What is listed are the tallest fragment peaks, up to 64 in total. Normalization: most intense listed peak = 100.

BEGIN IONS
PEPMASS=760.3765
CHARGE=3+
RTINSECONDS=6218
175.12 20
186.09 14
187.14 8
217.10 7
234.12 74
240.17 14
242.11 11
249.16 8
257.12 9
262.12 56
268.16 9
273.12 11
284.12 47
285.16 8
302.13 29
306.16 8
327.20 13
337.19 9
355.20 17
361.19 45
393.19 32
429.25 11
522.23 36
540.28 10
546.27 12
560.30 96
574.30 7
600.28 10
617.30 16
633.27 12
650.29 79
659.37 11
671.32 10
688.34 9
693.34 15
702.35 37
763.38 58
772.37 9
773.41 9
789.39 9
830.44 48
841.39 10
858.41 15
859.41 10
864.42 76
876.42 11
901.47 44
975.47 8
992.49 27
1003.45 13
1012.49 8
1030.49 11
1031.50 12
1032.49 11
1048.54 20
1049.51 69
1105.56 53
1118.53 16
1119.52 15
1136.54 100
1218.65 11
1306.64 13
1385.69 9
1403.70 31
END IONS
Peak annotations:
175.12 y1
306.16 y2
393.19 y3
522.23 y4
650.29 y5
763.38 y6
864.42 y7
992.49 y8
1049.51 y9
1136.54 y10
1306.64 y12
1403.70 y13
702.35 y13²⁺
262.12 b2
361.19 b3
546.27 b5
617.30 b6
688.34 b7
789.39 b8
876.42 b9
1030.49 b11
633.27 y5-NH3
1031.50 y9-H2O
1118.53 y10-H2O
1119.52 y10-NH3
1385.69 y13-H2O
693.34 y13-H2O²⁺
600.28 b6-NH3
671.32 b7-NH3
772.37 b8-NH3
858.41 b9-H2O
1012.49 b11-H2O
234.12 a2
186.09 int. GQ
242.11 int. SPG
257.12 int. GQA
268.16 int. PGI
273.12 int. SGQ
285.16 int. VGQ
355.20 int. SPGI
540.28 int. PGISGQ
Assignment: NFVGQAATSPGISGQTIQESMR
Confidence in the match: confident, 99%
Other contenders: none in contention
Monoisotopic mass: 2278.1012 Da
Precursor mass error: +2.8 ppm
Matched intensity: 68%
Cleavages seen: 19 of 21
Order not shown by the fragments: N1-F2, G4-Q5

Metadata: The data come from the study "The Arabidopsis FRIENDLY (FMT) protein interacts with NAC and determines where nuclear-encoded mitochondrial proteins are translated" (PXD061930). This sample is of Arabidopsis thaliana origin. The sample: material: seedlings; time: 8 days growth, 6 h biotin labelling; medium: liquid medium; extract: streptavidin-purified biotinylated proteins, on-bead trypsin digest. Cleavage enzyme: trypsin. The instrument used was Q Exactive Plus.